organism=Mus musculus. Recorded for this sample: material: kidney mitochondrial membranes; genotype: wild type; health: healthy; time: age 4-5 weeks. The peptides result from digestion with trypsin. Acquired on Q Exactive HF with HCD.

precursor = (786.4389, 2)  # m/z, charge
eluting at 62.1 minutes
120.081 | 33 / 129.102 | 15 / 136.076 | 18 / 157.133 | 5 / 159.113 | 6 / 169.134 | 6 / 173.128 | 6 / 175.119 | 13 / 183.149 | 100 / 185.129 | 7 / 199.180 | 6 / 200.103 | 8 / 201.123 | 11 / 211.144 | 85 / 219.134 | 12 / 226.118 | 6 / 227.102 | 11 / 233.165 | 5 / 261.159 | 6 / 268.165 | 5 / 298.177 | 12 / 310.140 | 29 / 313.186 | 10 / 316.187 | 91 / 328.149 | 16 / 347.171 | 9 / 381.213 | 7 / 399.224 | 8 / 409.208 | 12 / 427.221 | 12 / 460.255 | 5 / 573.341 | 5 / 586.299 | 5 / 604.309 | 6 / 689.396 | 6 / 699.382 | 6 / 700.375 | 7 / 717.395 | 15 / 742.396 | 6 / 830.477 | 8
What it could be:
  IAQFLSGIPETVPLS (prob. 99%)
Modified residues: none
Calculated monoisotopic mass: 1570.8607 Da
Matched intensity: 49%
Cleavages seen: 8 of 14
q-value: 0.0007
Order not fixed by the main ion series: I1-A2, S6-G7, P9-V12, L14-S15
Interpreted peaks: {"y2": 219.134, "y3": 316.187, "y7": 742.396, "b2": 185.129, "b3": 313.186, "b4": 460.255, "b5": 573.341, "b7": 717.395, "b8": 830.477, "y2-18": 201.123, "y3-18": 298.177, "b7-18": 699.382, "b7-17": 700.375, "a2": 157.133, "a7": 689.396, "GIP internal": 268.165, "PET-18 internal": 310.140, "PET internal": 328.149, "AQF internal": 347.171, "PETV internal": 427.221, "Imm-F": 120.081}